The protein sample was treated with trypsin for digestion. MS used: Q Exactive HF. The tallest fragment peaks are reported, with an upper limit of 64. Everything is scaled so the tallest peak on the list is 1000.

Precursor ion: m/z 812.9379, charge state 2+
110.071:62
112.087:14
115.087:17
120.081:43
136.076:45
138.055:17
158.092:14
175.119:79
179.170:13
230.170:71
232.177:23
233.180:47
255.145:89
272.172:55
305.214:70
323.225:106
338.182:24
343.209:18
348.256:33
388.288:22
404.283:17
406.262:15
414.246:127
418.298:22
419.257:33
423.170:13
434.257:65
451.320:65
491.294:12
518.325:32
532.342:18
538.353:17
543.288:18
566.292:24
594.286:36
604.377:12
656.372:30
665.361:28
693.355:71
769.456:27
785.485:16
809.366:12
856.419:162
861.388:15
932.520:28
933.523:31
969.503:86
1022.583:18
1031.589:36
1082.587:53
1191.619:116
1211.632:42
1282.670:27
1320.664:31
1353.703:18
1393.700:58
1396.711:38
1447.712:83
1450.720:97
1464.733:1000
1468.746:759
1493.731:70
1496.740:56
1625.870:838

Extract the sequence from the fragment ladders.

For the precursor at m/z 812.9379 in charge state 2+, the neutral mass is 1623.861 Da.

The y ladder begins at 19.018 (water plus a proton) and is read from the C-terminus:
y1 175.119: +156.101 = R
y2 272.172: +97.053 = P
y3 343.209: +71.037 = A
y4 414.246: +71.037 = A
y5 543.288: +129.042 = E
y6 656.372: +113.084 = L/I
y7 769.456: +113.084 = L/I
y8 932.520: +163.064 = Y
y9 1031.589: +99.069 = V
y10 1191.619: +160.030 = C(+57.02)
From the final y ion to the whole peptide (MH+): 433.25 = E with the terminal +304.21

b series, N-terminal end first, starting from the mass of a proton (1.007):
b1 434.257: +433.250 = E with the terminal +304.21
b2 594.286: +160.029 = C(+57.02)
b3 693.355: +99.069 = V
b4 856.419: +163.064 = Y
b5 969.503: +113.084 = L/I
b6 1082.587: +113.084 = L/I
b7 1211.632: +129.045 = E
b8 1282.670: +71.038 = A
b9 1353.703: +71.033 = A
What remains between the final b ion and the whole peptide (MH+, less water)? 253.15 = perhaps P + R (order unknown)

The matching sequence is [+304.2071]-EC[+57.0215]VYIIEAAPR, which has a calculated mass of 1623.862 Da. These steps cannot tell L from I.

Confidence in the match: secure, 99%
Identified fragments: imm. R-NH3 = 112.087, imm. Y = 136.076, y1-NH3 = 158.092, y1 = 175.119, y2-NH3 = 255.145, y2 = 272.172, intact tag = 305.214, y3 = 343.209, a1 = 406.262, y4 = 414.246, int. C[+57.0215]VY = 423.170, b1 = 434.257, y5 = 543.288, a2 = 566.292, b2 = 594.286, y6 = 656.372, a3 = 665.361, b3 = 693.355, y7 = 769.456, b4 = 856.419, y8 = 932.520, y8 iso1 = 933.523, b5 = 969.503, y9 = 1031.589, b6 = 1082.587, y10 = 1191.619, b7 = 1211.632, b8 = 1282.670, b9 = 1353.703